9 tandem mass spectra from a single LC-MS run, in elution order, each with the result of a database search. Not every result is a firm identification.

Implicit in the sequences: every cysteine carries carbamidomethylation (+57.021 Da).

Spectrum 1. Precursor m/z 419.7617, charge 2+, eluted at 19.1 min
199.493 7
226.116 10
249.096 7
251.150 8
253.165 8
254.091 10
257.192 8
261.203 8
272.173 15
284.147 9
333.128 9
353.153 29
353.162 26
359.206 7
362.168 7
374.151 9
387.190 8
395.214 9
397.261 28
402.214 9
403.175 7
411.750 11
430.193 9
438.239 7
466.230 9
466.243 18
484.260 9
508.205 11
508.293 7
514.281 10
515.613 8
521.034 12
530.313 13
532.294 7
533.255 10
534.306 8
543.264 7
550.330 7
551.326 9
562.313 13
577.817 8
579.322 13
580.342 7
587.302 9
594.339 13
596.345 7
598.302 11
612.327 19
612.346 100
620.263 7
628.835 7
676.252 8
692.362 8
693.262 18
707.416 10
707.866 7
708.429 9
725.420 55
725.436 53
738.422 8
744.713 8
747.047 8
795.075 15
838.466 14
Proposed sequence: unidentified

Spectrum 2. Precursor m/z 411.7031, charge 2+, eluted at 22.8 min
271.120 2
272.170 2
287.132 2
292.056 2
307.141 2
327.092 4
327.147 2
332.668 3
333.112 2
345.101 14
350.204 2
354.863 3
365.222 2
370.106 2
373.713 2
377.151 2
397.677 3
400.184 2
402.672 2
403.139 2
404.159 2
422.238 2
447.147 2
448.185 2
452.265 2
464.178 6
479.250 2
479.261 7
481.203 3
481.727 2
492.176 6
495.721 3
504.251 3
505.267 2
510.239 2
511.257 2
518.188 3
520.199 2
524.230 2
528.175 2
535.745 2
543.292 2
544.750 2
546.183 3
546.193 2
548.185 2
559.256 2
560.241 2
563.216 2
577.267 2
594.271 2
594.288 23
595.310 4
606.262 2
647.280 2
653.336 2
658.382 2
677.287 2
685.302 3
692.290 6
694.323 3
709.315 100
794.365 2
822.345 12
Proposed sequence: IDDNFAK 0.70
Identified fragments:
| m/z | ion |
|---|---|
| 365.222 | y3 |
| 448.185 | internal DNFA |
| 479.261 | y4 |
| 492.176 | internal DDNF |
| 577.267 | y5-NH3 |
| 594.288 | y5 |
| 692.290 | y6-NH3 |
| 709.315 | y6 |

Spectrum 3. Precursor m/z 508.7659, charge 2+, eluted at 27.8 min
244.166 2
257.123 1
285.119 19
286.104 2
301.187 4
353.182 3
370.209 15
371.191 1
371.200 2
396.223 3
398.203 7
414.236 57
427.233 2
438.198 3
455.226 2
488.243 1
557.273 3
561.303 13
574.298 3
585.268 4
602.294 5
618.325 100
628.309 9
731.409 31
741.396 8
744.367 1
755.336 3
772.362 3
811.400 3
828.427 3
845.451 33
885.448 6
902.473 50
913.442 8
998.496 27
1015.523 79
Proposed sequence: no peptide assigned

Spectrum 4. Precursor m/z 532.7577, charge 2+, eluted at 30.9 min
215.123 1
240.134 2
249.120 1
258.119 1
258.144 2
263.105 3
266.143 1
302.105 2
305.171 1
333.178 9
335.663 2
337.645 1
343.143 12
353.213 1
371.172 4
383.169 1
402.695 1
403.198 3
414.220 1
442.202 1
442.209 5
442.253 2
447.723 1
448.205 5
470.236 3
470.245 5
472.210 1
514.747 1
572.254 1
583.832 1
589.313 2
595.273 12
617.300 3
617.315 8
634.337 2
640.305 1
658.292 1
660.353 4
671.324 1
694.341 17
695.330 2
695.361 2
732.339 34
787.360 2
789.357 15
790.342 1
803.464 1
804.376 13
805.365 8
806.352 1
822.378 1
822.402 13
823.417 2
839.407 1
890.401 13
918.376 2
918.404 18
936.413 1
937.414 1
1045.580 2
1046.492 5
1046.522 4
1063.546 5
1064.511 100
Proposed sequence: no confident match

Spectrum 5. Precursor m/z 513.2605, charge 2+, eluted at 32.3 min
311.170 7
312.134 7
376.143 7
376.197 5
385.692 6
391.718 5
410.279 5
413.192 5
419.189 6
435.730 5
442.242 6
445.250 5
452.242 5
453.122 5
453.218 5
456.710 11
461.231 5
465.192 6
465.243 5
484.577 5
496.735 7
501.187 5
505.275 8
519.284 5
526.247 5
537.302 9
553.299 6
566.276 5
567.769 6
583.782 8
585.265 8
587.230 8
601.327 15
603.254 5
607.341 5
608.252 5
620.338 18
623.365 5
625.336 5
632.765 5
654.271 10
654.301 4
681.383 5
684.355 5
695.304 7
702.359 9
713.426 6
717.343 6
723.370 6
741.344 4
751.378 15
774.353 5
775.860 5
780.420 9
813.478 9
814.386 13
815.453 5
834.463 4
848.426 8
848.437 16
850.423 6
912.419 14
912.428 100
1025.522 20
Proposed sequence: no confident match

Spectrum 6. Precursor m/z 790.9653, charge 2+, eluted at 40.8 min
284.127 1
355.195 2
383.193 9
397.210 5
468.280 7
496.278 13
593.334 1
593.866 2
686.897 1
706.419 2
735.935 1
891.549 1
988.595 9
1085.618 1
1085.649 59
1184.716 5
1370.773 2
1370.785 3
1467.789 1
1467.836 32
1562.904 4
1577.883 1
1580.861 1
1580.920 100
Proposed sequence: none found

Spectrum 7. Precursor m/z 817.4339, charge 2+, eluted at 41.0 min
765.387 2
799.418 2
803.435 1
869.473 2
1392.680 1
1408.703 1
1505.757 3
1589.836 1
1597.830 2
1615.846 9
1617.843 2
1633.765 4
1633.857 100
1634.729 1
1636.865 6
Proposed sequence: LQERTELDLEM(ox)IK 0.45
Identified fragments:
| m/z | ion |
|---|---|
| 1392.680 | y11 |
| 1633.857 | prec |

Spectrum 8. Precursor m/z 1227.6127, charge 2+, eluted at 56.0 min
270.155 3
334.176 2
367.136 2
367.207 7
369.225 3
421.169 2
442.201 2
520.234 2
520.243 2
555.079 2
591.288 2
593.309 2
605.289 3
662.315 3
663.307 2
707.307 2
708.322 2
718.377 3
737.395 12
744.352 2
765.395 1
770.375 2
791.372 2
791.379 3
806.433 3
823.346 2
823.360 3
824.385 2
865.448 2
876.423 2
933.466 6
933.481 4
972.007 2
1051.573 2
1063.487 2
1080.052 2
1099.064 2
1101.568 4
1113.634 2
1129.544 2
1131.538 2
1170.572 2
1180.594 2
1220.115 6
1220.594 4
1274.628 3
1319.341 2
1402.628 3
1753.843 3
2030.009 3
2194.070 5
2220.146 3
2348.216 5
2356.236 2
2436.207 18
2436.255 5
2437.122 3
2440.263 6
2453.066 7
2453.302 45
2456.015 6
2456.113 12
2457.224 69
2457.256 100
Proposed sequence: no reliable match
Part of the spectrum fits: DAAYVAAQNGTIVFVNTLDGSAAGK, charge 2, m/z 1227.12; its peaks: b4 421.169, b5 520.243, y7 605.289, b7 662.315, y8 718.377, y10 933.466

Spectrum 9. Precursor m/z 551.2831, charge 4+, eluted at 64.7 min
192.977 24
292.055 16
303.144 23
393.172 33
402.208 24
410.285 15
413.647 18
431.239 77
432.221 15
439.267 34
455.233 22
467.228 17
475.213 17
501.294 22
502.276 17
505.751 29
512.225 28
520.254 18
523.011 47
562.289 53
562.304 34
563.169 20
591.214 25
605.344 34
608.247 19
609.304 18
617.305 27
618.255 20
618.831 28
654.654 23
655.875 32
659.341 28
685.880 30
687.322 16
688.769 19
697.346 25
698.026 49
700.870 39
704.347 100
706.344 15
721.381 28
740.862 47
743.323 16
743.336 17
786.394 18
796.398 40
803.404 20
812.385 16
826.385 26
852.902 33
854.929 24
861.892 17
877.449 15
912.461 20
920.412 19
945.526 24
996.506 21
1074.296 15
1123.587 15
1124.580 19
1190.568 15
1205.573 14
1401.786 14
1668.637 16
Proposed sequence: no confident match

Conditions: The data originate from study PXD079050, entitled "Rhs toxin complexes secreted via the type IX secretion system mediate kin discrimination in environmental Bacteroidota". In terms of species, the sample is from Chryseobacterium nematophagum. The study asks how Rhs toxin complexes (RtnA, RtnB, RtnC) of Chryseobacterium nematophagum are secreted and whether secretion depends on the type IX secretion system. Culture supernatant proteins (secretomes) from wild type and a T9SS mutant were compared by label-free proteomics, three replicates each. Sample conditions: material: culture supernatant (secreted proteins); time: overnight culture; extract: TCA precipitation. Protease used: trypsin. Spectrometer: timsTOF HT.